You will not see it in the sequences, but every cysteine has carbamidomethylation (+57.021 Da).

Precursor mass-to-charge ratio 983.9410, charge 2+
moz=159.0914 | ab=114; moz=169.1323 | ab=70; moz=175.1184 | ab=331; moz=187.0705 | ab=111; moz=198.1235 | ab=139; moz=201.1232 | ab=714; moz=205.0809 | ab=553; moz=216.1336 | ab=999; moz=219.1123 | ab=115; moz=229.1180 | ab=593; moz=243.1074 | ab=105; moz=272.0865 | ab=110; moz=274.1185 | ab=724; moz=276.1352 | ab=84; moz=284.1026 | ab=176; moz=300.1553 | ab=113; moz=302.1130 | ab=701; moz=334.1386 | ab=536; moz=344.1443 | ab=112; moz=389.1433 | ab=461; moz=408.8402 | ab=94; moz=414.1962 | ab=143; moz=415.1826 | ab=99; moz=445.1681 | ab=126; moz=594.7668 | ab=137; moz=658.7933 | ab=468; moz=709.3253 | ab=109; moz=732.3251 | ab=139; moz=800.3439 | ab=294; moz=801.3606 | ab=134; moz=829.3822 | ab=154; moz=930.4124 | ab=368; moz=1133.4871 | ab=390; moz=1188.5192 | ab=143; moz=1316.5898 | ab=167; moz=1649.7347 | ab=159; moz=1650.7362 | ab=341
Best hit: DWSKPTNTSGNQFADIDA
Confidence in the match: 90%
Lower-ranked matches: none
Mods: none; Formula: C84H123N23O32; Calculated mass: 1965.8704 Da; Mass error: -1.5 ppm; Share of listed intensity explained: 81%; Backbone bonds with an ion: 8 of 17; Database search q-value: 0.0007; From protein: Protein-export membrane protein SecF (secF, Q5LR12); Location: 305-322; Species: Ruegeria pomeroyi; Observed mass: 1965.867 Da; Residues the ladder does not order: D1-W2, K4-N7, T8-N11, A14-D15, D17-A18
Ion assignments: 159.0914 is imm W; 187.0705 is y2-H2O; 198.1235 is int. SK-H2O; 201.1232 is int. DI-CO; 205.0809 is y2; 216.1336 is int. SK; 219.1123 is int. FA; 229.1180 is int. DI; 243.1074 is int. NQ; 274.1185 is a2; 276.1352 is int. QF; 284.1026 is b2-H2O; 300.1553 is y3-H2O; 302.1130 is b2; 334.1386 is int. FAD; 344.1443 is int. DID; 389.1433 is b3; 414.1962 is int. PTNT; 415.1826 is y4-H2O; 594.7668 is b11++; 658.7933 is b12++; 732.3251 is b13++; 829.3822 is b7; 930.4124 is b17-H2O++; 1188.5192 is b11; 1316.5898 is b12; 1649.7347 is b15

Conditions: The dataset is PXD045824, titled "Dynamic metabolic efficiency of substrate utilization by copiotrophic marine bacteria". Species in the dataset: Alteromonas macleodii and Ruegeria pomeroyi DSS-3. The sample was digested using trypsin. Analysis was carried out on Orbitrap Fusion.